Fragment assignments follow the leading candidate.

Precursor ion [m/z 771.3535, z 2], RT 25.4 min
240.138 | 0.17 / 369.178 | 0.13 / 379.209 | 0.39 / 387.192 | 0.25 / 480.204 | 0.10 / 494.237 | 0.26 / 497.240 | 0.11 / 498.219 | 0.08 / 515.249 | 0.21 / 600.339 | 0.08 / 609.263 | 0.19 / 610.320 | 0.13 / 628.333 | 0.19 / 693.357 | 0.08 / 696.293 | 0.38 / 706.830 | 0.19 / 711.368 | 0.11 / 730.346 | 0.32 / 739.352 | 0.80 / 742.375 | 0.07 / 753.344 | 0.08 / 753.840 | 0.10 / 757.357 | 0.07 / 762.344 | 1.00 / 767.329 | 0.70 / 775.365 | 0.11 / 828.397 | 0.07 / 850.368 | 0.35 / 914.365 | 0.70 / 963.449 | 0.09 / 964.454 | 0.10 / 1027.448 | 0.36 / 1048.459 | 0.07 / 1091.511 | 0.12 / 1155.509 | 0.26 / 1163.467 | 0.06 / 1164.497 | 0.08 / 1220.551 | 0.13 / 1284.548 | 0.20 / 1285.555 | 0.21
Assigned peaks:
m/z 379.209: y3 +FGR
m/z 494.237: y4 +D
m/z 609.263: y5 +D
m/z 696.293: y6 +S
m/z 767.329: y7 +A
m/z 914.365: y8 +M[Oxidation]
m/z 1027.448: y9 +L
m/z 1155.509: y10 +Q
m/z 1284.548: y11 +E
m/z 706.830: y12++ +K
m/z 387.192: b3 +EKE
m/z 515.249: b4 +Q
m/z 628.333: b5 +L
m/z 775.365: b6 +M[Oxidation]
m/z 1048.459: b9 +ASD
m/z 850.368: y8-CH4SO
m/z 963.449: y9-CH4SO
m/z 1091.511: y10-CH4SO
m/z 1220.551: y11-CH4SO
m/z 240.138: b2-H2O
m/z 369.178: b3-H2O
m/z 497.240: b4-H2O
m/z 498.219: b4-NH3
m/z 610.320: b5-H2O
m/z 711.368: b6-CH4SO
m/z 757.357: b6-H2O
m/z 828.397: b7-H2O
m/z 600.339: a5
m/z 739.352: precursor-CH4SO++
m/z 762.344: precursor-H2O++
m/z 964.454: y9-CH4SO isotope
m/z 1285.555: y11 isotope
Top candidate: EKEQLM[Oxidation]ASDDFGR
P(correct): 99%
Mods: oxidation on M6 | Formula: C63H100N18O25S | Theoretical neutral mass: 1540.6828 Da | Mass error: +6.3 ppm | Intensity explained: 90% | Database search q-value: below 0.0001 | Protein: Spectrin alpha chain, non-erythrocytic 1 (SPTAN1, Q13813) | Taxon: Homo sapiens | Observed mass: 1540.692 Da | Residues whose order the peaks leave open: F11-R13

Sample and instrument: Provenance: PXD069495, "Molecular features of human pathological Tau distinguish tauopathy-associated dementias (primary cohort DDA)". Source species: Homo sapiens. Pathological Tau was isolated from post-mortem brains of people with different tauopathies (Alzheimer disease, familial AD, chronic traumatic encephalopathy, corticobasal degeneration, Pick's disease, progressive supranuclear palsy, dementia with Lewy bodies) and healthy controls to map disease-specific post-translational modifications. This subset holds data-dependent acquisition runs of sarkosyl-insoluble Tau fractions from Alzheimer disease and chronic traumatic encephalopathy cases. Experimental condition: material: cerebral cortex; clinical group: Alzheimer disease; extract: sarkosyl-insoluble fraction. The proteins underwent trypsin digestion. What were the spectra measured on? timsTOF Pro.